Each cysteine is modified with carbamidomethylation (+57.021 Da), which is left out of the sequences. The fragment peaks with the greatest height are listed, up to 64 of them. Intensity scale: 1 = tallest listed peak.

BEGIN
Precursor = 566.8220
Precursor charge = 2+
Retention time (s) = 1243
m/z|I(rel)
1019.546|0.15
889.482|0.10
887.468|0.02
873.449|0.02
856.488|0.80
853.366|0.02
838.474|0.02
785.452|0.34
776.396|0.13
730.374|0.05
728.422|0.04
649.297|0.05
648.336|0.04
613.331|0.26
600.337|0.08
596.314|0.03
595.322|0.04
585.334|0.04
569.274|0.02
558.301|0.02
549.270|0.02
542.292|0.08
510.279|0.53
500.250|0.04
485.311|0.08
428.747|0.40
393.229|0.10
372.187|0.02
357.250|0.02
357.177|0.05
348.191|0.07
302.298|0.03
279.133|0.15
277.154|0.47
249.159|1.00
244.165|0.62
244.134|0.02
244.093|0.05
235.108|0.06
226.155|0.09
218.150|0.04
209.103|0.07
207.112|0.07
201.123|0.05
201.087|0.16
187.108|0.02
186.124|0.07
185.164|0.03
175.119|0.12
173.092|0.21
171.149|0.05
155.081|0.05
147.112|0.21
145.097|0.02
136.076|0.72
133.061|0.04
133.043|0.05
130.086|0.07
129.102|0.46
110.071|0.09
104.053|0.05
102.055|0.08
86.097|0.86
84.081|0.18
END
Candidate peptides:
* IYAGKDQLPK - 99%
Molecular formula: C52H85N13O15
Calculated mass: 1131.6288 Da
Mass error: +0.6 ppm
Backbone bonds with an ion: 8 of 9
Neutral mass: 1131.629 Da
Residues whose order the peaks leave open: G4-K5
Annotation:
147.112  y1 +K
244.165  y2 +P
357.250  y3 +L
485.311  y4 +Q
600.337  y5 +D
785.452  y7 +GK
393.229  y7 2+
856.488  y8 +A
428.747  y8 2+
1019.546  y9 +Y
510.279  y9 2+
277.154  b2 +IY
348.191  b3 +A
648.336  b6 +GKD
776.396  b7 +Q
889.482  b8 +L
129.102  y1-H2O
130.086  y1-NH3
226.155  y2-H2O
838.474  y8-H2O
249.159  a2
186.124  internal GK
207.112  internal YA-CO
235.108  internal YA
244.093  internal DQ
357.177  internal DQL
372.187  internal KDQ
84.081  immonium K-NH3
86.097  immonium L/I
136.076  immonium Y

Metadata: The peptides come from proteins digested with trypsin.